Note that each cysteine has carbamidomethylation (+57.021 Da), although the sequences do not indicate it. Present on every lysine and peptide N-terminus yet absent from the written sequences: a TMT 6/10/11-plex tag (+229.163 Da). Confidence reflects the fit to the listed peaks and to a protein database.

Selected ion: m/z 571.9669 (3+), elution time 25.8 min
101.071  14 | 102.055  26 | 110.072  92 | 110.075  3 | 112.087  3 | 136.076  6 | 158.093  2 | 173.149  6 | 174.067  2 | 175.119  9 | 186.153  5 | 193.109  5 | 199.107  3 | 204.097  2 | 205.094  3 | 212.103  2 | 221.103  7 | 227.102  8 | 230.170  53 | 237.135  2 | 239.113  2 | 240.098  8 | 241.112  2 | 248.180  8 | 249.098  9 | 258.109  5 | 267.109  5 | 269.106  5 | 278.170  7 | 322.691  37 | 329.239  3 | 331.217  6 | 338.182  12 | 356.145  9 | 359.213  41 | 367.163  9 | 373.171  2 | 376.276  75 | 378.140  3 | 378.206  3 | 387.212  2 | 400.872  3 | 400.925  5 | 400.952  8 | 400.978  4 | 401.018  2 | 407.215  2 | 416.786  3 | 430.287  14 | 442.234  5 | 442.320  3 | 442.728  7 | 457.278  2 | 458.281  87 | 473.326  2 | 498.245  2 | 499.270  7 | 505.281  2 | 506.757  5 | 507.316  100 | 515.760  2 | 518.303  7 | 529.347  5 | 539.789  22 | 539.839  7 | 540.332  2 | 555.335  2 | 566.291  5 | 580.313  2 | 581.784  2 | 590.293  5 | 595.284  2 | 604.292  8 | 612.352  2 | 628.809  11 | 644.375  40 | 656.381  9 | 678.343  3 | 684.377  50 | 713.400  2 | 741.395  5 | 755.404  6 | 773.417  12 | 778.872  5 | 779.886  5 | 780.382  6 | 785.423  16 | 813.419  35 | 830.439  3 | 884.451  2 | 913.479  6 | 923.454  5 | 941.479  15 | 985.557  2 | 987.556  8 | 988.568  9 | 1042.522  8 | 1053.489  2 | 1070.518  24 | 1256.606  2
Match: EVPEEQEHMK 99%
PTMs: only the fixed ones
Calculated monoisotopic mass: 1712.8809 Da
Precursor mass error: -1.2 ppm
Share of listed intensity explained: 78%
Bonds covered: 9 of 9
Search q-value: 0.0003
Protein: 1-acylglycerol-3-phosphate O-acyltransferase 5 (Agpat5, A0ABK0M2Y8)
Protein's organism: Rattus norvegicus
Order taken from the database: none
Fragment annotation:
- y2, 507.32
- H immonium, 110.07
- b2, 458.28
- y1, 376.28
- intact tag, 230.17
- b4, 684.38
- b1, 359.21
- y3, 644.38
- y3(2+), 322.69
- b5, 813.42
- E immonium, 102.06
- b7, 1070.52
- a5, 785.42
- b6, 941.48
- Q immonium, 101.07
- a2, 430.29
- y4, 773.42
- y8(2+), 628.81
- internal-PEE, 356.15
- a4, 656.38
- internal-EH-18, 249.10
- internal-PE, 227.10
- b8(2+), 604.29
- a7, 1042.52
- internal-EQ-18, 240.10
- y5-17(2+), 442.73
- a1, 331.22
- a6, 913.48
- y4-18, 755.40
- internal-EQ, 258.11
- internal-HM, 269.11
- y6-18(2+), 506.76
- internal-EH, 267.11
- precursor-17(3+), 566.29
- y5-18(2+), 442.23
- internal-PE-28, 199.11
- y4-18(2+), 378.21
- y9(2+), 678.34
- y8, 1256.61
- b8-18(2+), 595.28
- y6(2+), 515.76
- b7-17, 1053.49
- y4(2+), 387.21
- internal-HM-28, 241.11
- internal-EH-28, 239.11
- y5-17, 884.45
- b3, 555.34

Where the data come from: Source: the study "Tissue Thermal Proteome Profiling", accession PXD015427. The sample material stems from Rattus norvegicus. Proteins were digested with trypsin. The spectra come from Q Exactive, and fragmentation was by HCD.